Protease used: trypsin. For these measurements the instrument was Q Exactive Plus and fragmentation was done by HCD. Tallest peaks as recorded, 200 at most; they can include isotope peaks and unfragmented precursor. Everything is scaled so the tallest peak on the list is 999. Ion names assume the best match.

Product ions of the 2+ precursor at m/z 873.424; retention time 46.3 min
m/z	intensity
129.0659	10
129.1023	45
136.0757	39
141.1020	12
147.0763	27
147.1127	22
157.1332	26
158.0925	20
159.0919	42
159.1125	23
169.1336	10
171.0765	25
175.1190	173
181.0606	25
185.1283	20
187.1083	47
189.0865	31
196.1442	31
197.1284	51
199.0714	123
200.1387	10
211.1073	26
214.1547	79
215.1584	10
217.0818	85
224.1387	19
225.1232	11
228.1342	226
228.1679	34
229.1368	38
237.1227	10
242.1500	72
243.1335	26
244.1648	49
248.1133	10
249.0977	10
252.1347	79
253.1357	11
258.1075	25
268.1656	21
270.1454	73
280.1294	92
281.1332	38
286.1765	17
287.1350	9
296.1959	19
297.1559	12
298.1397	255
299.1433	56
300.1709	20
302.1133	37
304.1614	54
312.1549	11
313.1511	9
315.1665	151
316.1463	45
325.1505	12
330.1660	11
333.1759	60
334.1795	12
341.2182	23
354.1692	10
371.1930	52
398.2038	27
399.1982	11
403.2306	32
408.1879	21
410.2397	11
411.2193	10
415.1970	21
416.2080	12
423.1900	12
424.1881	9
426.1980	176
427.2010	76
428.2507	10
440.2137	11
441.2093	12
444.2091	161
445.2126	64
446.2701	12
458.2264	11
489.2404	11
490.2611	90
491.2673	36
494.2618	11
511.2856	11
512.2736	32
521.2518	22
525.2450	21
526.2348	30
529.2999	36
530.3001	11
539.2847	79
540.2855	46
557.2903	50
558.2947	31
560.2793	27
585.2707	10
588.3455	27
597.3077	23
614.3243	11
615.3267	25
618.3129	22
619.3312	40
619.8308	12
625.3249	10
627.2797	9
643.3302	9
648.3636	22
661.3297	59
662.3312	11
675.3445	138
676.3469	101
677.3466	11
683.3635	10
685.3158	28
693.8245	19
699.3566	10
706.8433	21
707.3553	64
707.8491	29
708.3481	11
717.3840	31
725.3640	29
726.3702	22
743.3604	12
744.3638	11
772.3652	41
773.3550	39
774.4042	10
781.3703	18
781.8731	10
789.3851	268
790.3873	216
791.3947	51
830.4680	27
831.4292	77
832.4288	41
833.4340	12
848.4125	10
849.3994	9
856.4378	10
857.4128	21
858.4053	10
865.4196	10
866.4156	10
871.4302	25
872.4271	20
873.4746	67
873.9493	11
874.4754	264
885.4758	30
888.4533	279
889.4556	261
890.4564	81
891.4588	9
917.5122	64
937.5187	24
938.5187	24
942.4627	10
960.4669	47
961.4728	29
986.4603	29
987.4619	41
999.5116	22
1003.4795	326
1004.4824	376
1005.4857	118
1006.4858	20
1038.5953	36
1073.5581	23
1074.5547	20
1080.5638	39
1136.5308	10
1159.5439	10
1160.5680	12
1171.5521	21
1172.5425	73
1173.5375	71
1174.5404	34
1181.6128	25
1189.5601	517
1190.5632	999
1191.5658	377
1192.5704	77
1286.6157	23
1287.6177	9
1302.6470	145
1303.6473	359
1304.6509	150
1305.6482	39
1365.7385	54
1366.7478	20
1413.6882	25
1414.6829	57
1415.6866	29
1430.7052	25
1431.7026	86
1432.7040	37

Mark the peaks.
175.1190 y1 +R
304.1614 y2 +E
403.2306 y3 +V
490.2611 y4 +S
675.3445 y6 +GQ
789.3851 y7 +N
888.4533 y8 +V
1003.4795 y9 +D
1189.5601 y10 +W
1302.6470 y11 +I
1430.7052 y12 +Q
217.0818 b2 +ES
444.2091 b4 +VQ
557.2903 b5 +I
858.4053 b7 +WD
158.0925 y1-NH3
287.1350 y2-NH3
772.3652 y7-NH3
871.4302 y8-NH3
986.4603 y9-NH3
1171.5521 y10-H2O
1172.5425 y10-NH3
1413.6882 y12-NH3
706.8433 y12-H2O^2
199.0714 b2-H2O
298.1397 b3-H2O
426.1980 b4-H2O
539.2847 b5-H2O
725.3640 b6-H2O
189.0865 a2
529.2999 a5
159.1125 SV-CO internal
187.1083 SV internal
200.1387 VQ-CO internal
214.1547 QI-CO internal
228.1342 VQ internal
242.1500 QI internal
297.1559 SVQ-H2O internal
300.1709 IW internal
302.1133 WD internal
315.1665 SVQ internal
341.2182 VQI internal
399.1982 VNGQ internal
415.1970 IWD internal
428.2507 SVQI internal
159.0919 W immonium
215.1584 QI-CO internal 13C
229.1368 VQ internal 13C
299.1433 b3-H2O 13C
427.2010 b4-H2O 13C
445.2126 b4 13C
491.2673 y4 13C
530.3001 a5 13C
540.2855 b5-H2O 13C
558.2947 b5 13C
676.3469 y6 13C
677.3466 y6 13C2
726.3702 b6-H2O 13C
790.3873 y7 13C
791.3947 y7 13C2
872.4271 y8-NH3 13C
889.4556 y8 13C
890.4564 y8 13C2
891.4588 y8 13C3
1004.4824 y9 13C
1005.4857 y9 13C2
1006.4858 y9 13C3
1173.5375 y10-NH3 13C
1174.5404 y10-NH3 13C2

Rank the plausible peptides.
1. ESVQIWDVNGQSVER: 0.99